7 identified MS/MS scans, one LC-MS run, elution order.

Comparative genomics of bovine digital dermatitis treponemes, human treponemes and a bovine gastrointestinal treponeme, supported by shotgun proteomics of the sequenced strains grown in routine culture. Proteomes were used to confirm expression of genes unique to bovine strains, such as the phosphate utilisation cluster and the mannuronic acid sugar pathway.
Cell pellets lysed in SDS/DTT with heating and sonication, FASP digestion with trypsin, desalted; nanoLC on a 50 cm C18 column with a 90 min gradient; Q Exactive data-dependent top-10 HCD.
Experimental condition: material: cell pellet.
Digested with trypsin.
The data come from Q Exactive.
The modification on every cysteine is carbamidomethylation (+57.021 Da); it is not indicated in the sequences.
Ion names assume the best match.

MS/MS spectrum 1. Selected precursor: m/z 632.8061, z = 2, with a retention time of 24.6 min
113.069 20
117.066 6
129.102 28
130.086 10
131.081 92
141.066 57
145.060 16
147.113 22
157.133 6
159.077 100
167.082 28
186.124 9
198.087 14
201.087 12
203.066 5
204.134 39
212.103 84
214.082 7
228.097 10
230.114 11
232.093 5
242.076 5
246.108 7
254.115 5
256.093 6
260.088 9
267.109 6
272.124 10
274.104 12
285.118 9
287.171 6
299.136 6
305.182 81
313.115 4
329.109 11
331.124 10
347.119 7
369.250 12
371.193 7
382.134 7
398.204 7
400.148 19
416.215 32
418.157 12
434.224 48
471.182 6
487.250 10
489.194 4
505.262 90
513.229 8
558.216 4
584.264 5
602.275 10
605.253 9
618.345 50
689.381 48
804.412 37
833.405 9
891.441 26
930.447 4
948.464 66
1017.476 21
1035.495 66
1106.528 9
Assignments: 147.113 = y1, 204.134 = y2, 305.182 = y3, 434.224 = y4, 505.262 = y5, 618.345 = y6, 689.381 = y7, 804.412 = y8, 891.441 = y9, 948.464 = y10, 1035.495 = y11, 1106.528 = y12, 159.077 = b2, 230.114 = b3, 129.102 = y1-H2O, 130.086 = y1-NH3, 186.124 = y2-H2O, 287.171 = y3-H2O, 416.215 = y4-H2O, 487.250 = y5-H2O, 930.447 = y10-H2O, 1017.476 = y11-H2O, 141.066 = b2-H2O, 212.103 = b3-H2O, 299.136 = b4-H2O, 558.216 = b7-H2O, 131.081 = a2, 117.066 = int(SG-CO), 145.060 = int(SG), 201.087 = int(AE), 203.066 = int(SD), 214.082 = int(SGS-H2O), 228.097 = int(SAS-H2O), 232.093 = int(SGS), 242.076 = int(GSD-H2O), 246.108 = int(SAS), 256.093 = int(SDA-H2O), 260.088 = int(GSD), 274.104 = int(SDA), 331.124 = int(GSDA), 347.119 = int(SGSD), 371.193 = int(DALA)
Candidates:
1. ASASGSDALAETGK	0.99
Modified residues: none
Molecular formula: C50H85N15O23
Precursor mass error: +2.7 ppm
Neutral mass: 1263.598 Da

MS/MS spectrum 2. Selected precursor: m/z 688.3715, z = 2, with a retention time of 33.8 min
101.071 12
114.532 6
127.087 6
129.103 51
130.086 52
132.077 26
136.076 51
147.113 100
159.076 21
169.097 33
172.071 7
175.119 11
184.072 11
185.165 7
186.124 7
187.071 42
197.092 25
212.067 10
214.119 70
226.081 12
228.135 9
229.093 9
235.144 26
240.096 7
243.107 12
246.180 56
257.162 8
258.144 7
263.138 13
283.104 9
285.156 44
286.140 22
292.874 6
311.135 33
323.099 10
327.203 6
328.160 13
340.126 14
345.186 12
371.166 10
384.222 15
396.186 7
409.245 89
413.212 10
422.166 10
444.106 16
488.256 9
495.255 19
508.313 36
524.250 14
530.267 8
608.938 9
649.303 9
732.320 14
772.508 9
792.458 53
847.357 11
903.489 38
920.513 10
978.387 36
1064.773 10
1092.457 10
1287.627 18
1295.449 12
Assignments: 147.113 = y1, 246.180 = y2, 409.245 = y3, 508.313 = y4, 792.458 = y7, 920.513 = y8, 214.119 = b2, 328.160 = b3, 129.103 = y1-H2O, 130.086 = y1-NH3, 903.489 = y8-NH3, 197.092 = b2-NH3, 311.135 = b3-NH3, 186.124 = a2, 172.071 = int(GN), 228.135 = int(NL), 229.093 = int(NN), 235.144 = int(VY-CO), 243.107 = int(NQ), 263.138 = int(VY), 285.156 = int(GNL), 327.203 = int(NLV), 371.166 = int(NQQ), 384.222 = int(GNLV), 413.212 = int(QGNL), 101.071 = imm(Q), 136.076 = imm(Y)
Candidates:
1. VNNQQGNLVYVK	0.99
Modified residues: none
Molecular formula: C60H98N18O19
Precursor mass error: +2.1 ppm
Neutral mass: 1374.728 Da

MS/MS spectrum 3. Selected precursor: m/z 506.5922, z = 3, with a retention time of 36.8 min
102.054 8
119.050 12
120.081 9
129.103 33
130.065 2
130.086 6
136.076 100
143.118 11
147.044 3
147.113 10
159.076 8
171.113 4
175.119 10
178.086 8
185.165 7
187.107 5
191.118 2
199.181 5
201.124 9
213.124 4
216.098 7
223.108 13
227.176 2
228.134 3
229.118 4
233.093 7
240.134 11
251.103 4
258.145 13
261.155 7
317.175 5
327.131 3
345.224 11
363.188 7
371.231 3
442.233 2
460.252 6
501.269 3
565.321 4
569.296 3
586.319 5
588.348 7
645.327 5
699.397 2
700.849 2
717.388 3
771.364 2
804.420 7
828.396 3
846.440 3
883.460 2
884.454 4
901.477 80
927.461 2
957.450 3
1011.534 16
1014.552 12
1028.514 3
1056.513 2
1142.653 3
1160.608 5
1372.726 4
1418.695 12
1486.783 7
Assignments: 147.113 = y1, 363.188 = y3, 1160.608 = y9, 645.327 = y10 2+, 1418.695 = y11, 229.118 = b2, 1056.513 = b8, 129.103 = y1-H2O, 130.086 = y1-NH3, 258.145 = y2-H2O, 700.849 = y11-H2O 2+, 201.124 = a2, 1028.514 = a8, 102.054 = imm(E)
Candidates:
1. VEEIRNEWVSEK	0.90
Modified residues: none
Molecular formula: C66H104N18O23
Precursor mass error: +1.7 ppm
Neutral mass: 1516.755 Da

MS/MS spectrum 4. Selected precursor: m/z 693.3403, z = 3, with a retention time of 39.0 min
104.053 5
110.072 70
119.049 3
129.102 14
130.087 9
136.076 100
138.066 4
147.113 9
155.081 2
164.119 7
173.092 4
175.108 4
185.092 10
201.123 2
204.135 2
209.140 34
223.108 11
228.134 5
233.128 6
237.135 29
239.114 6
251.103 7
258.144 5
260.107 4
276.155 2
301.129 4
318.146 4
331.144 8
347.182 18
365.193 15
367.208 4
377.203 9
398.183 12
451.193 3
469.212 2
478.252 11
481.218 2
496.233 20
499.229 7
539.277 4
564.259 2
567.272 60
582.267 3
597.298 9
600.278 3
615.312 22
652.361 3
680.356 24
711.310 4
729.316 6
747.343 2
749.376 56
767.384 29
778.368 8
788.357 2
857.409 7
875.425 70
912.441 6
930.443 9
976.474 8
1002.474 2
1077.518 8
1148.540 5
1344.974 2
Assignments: 147.113 = y1, 276.155 = y2, 377.203 = y3, 478.252 = y4, 615.312 = y5, 778.368 = y6, 875.425 = y7, 976.474 = y8, 1077.518 = y9, 857.409 = y15 2+, 237.135 = b2, 365.193 = b3, 496.233 = b4, 567.272 = b5, 680.356 = b6, 767.384 = b7, 930.443 = b8, 129.102 = y1-H2O, 130.087 = y1-NH3, 258.144 = y2-H2O, 597.298 = y5-H2O, 347.182 = b3-H2O, 749.376 = b7-H2O, 912.441 = b8-H2O, 209.140 = a2, 539.277 = a5, 652.361 = a6, 155.081 = int(AT-H2O), 173.092 = int(AT), 201.123 = int(IS), 223.108 = int(SY-CO), 228.134 = int(VQ), 239.114 = int(HT), 251.103 = int(SY), 260.107 = int(QM), 301.129 = int(YH), 331.144 = int(QMA), 398.183 = int(PYH), 499.229 = int(TPYH), 600.278 = int(PYHTT), 729.316 = int(PYHTTE), 104.053 = imm(M), 110.072 = imm(H), 136.076 = imm(Y)
Candidates:
1. HVQMAISYATTPYHTTEK	0.99
Modified residues: none
Molecular formula: C92H140N24O29S
Precursor mass error: +2.5 ppm
Neutral mass: 2076.999 Da

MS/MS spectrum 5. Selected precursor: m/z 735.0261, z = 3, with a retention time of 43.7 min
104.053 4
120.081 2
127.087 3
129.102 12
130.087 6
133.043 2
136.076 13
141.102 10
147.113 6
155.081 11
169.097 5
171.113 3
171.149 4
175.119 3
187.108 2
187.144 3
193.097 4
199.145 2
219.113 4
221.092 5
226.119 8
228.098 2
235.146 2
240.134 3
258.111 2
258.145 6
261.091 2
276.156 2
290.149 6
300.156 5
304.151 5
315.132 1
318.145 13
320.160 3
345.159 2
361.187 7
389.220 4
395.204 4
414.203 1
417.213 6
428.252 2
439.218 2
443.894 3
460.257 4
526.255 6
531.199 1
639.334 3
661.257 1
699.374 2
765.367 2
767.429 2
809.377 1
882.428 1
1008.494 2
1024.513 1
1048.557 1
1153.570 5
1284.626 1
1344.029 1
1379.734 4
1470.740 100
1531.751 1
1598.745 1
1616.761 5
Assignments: 147.113 = y1, 276.156 = y2, 439.218 = y3, 526.255 = y4, 639.334 = y5, 767.429 = y6, 1024.513 = y8, 1153.570 = y9, 1284.626 = y10, 765.367 = y13 2+, 1616.761 = y14, 169.097 = b2, 226.119 = b3, 129.102 = y1-H2O, 130.087 = y1-NH3, 258.145 = y2-H2O, 1598.745 = y14-H2O, 141.102 = a2, 318.145 = int(PGY), 320.160 = int(GYV), 417.213 = int(PGYV), 104.053 = imm(M), 136.076 = imm(Y)
Candidates:
1. APGYVVSSSAMEQEKLSYEK	0.99
Modified residues: none
Molecular formula: C96H151N23O34S
Precursor mass error: +2.3 ppm
Neutral mass: 2202.056 Da

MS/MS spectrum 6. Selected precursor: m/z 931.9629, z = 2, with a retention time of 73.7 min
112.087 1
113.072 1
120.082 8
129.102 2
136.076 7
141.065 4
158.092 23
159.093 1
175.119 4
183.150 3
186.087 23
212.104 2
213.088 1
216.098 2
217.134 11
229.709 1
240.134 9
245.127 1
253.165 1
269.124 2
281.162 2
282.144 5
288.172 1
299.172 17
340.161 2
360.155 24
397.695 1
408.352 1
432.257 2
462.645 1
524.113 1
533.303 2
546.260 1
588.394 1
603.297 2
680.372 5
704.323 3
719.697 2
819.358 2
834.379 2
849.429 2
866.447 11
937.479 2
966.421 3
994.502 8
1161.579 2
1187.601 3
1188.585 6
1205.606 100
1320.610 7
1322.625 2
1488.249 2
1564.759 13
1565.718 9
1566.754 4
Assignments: 175.119 = y1, 432.257 = y4, 533.303 = y5, 680.372 = y6, 866.447 = y7, 937.479 = y8, 994.502 = y9, 1205.606 = y11, 603.297 = y11 2+, 1564.759 = y14, 186.087 = b2, 299.172 = b3, 849.429 = y7-NH3, 546.260 = y10-NH3 2+, 1187.601 = y11-H2O, 1188.585 = y11-NH3, 281.162 = b3-H2O, 282.144 = b3-NH3, 158.092 = a2, 212.104 = int(PN), 213.088 = int(DP), 217.134 = int(PF-CO), 245.127 = int(PF), 269.124 = int(PNG), 340.161 = int(PNGA), 360.155 = int(PFD), 112.087 = imm(R-NH3), 120.082 = imm(F), 159.093 = imm(W)
Candidates:
1. NALPFDPNGAWFTSGLR	0.99
Modified residues: none
Molecular formula: C86H123N23O24
Precursor mass error: +0.1 ppm
Neutral mass: 1861.911 Da

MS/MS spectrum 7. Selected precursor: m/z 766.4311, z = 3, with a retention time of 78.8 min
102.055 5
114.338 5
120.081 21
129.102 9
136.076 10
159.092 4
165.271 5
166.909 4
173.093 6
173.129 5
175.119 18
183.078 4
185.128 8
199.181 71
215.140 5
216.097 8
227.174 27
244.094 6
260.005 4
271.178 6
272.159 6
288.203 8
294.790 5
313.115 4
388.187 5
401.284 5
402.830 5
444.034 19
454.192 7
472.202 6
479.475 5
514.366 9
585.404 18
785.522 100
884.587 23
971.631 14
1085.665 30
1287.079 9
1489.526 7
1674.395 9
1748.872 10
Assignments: 175.119 = y1, 288.203 = y2, 401.284 = y3, 514.366 = y4, 585.404 = y5, 785.522 = y7, 884.587 = y8, 971.631 = y9, 1085.665 = y10, 227.174 = b2, 271.178 = y2-NH3, 199.181 = a2, 173.093 = int(TA), 185.128 = int(LA), 216.097 = int(NT), 244.094 = int(EN), 272.159 = int(SLA), 102.055 = imm(E)
Candidates:
1. IIEDAGVVNTAENSVSLALLLR	0.90
Modified residues: none
Molecular formula: C100H173N27O34
Precursor mass error: +3.3 ppm
Neutral mass: 2296.271 Da